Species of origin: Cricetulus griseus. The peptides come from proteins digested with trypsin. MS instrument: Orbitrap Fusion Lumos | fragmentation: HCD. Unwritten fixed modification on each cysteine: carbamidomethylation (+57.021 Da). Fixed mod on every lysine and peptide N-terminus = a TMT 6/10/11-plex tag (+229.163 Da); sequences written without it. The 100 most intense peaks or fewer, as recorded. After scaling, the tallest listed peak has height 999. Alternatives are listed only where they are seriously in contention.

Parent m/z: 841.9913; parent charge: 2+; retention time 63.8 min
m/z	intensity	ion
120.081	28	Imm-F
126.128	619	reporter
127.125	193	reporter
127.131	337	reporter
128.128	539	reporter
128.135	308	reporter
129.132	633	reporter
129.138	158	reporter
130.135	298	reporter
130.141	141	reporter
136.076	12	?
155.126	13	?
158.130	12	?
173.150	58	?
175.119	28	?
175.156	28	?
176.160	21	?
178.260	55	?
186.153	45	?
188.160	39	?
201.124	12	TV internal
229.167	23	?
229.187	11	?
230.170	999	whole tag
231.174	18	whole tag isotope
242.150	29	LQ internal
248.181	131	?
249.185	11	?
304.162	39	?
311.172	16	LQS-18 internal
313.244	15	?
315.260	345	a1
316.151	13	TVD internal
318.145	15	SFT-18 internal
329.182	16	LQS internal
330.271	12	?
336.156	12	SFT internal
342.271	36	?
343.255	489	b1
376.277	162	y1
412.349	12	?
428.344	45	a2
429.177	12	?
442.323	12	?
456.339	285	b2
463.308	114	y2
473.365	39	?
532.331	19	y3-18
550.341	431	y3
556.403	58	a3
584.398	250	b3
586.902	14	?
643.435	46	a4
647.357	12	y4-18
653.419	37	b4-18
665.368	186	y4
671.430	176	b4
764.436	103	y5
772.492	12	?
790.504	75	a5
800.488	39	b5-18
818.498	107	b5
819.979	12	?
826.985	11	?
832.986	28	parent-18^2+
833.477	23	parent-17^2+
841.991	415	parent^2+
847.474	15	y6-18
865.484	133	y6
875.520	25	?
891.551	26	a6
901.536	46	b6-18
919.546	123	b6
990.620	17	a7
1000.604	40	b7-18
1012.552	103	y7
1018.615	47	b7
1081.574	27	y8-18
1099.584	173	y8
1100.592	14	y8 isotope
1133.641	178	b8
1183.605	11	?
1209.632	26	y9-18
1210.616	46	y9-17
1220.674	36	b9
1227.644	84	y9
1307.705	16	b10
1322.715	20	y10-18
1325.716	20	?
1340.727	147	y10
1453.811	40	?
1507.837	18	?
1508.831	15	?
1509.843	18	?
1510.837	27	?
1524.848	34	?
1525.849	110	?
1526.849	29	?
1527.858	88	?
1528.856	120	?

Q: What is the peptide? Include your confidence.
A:
1. ILQSFTVDSSK [99%]

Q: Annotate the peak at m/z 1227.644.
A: It is y9 at m/z 1227.644: the last 9 residues (QSFTVDSSK), charge 1+.

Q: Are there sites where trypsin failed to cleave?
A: It has none.

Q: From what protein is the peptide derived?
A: Filamin, beta (Flnb, G3HFM4), residues 1439 to 1449 (not unique: other genes encoding it, 1).

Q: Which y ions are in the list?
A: y1, y2, y3, y4, y5, y6, y7, y8, y9 and y10.